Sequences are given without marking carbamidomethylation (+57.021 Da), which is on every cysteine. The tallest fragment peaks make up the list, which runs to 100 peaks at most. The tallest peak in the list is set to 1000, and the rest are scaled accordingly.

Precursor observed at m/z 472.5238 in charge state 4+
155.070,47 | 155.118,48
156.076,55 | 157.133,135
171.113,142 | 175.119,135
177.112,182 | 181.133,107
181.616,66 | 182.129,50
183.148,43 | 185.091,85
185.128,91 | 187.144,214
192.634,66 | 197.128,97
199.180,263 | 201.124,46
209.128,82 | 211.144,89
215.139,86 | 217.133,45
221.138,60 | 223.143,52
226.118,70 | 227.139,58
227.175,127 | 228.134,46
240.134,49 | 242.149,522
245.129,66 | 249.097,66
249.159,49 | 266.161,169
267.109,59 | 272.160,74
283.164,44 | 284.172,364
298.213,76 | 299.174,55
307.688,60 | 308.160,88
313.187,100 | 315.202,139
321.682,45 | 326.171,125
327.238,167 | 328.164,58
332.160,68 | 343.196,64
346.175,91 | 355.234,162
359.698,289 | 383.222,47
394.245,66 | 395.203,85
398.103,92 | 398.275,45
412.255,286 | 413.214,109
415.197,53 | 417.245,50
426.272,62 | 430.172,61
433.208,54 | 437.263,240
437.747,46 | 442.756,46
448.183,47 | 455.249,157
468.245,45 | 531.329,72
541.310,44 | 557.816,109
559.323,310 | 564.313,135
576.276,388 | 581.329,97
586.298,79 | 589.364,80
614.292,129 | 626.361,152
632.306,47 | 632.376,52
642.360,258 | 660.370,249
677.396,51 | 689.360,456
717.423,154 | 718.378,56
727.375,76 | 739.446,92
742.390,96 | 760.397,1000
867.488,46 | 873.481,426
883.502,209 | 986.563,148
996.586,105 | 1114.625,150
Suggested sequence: KVSPFTLGALIALYEHK
Probability: 99%
Chemical formula: C90H143N21O23; Calculated mass: 1886.0666 Da; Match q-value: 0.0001; Residues whose order the peaks leave open: K1-S3, G8-A9, H16-K17
Peak labels: {"284.172": "y2", "413.214": "y3", "576.276": "y4", "689.360": "y5", "760.397": "y6", "873.481": "y7", "986.563": "y8", "1114.625": "y10", "557.816": "y10(2+)", "315.202": "b3", "412.255": "b4", "559.323": "b5", "660.370": "b6", "266.161": "y2-18", "395.203": "y3-18", "742.390": "y6-18", "211.144": "b2-17", "394.245": "b4-18", "541.310": "b5-18", "642.360": "b6-18", "321.682": "b6-18(2+)", "883.502": "b9-18", "996.586": "b10-18", "531.329": "a5", "632.376": "a6", "157.133": "int. AL-28", "171.113": "int. LG", "185.091": "int. SP", "185.128": "int. AL", "187.144": "int. TL-28", "197.128": "int. TL-18", "199.180": "int. LI-28", "215.139": "int. TL", "217.133": "int. PF-28", "227.175": "int. LI", "242.149": "int. LGA", "245.129": "int. PF", "249.097": "int. EH-18", "267.109": "int. EH", "272.160": "int. TLG", "298.213": "int. ALI", "328.164": "int. PFT-18", "332.160": "int. SPF", "343.196": "int. TLGA", "346.175": "int. PFT", "355.234": "int. LGAL", "430.172": "int. YEH", "433.208": "int. SPFT"}

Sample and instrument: The sample comes from Drosophila melanogaster. The digest was prepared with trypsin. Spectra were acquired by HCD fragmentation; the instrument was Orbitrap Eclipse.